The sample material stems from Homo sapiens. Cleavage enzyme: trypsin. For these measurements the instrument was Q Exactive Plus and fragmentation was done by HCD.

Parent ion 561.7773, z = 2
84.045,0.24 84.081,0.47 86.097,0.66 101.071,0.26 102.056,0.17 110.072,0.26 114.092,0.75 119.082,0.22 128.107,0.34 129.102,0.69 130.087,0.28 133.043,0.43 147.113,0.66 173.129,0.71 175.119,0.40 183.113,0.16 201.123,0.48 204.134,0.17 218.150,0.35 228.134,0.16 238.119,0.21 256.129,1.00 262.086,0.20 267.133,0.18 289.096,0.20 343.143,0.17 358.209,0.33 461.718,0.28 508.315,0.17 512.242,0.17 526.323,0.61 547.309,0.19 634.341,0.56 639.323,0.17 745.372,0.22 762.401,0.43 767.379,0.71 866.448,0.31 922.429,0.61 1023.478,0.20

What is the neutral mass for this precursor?
Taking the proton mass 1.00728 off the m/z and then multiplying by 2 gives 1121.540 Da.

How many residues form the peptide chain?
A total of 10 residues.

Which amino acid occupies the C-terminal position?
The residue is lysine (K).

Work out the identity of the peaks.
y1 at 147.113, y2 at 218.150, y5 at 547.309, y6 at 634.341, y7 at 762.401, y8 at 922.429, y8^2+ at 461.718, y9 at 1023.478, y9^2+ at 512.242, b2 at 201.123, y1-H2O at 129.102, y1-NH3 at 130.087, y7-NH3 at 745.372, b2-H2O at 183.113, b3-H2O at 343.143, a2 at 173.129, int TC[Carbamidomethyl] at 262.086, int C[Carbamidomethyl]Q at 289.096, imm E-H2O at 84.045, imm K-NH3 at 84.081, imm L/I at 86.097, imm Q at 101.071, imm E at 102.056, imm C(cam) at 133.043

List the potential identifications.
VTC[Carbamidomethyl]QSSELAK (prob. 0.99)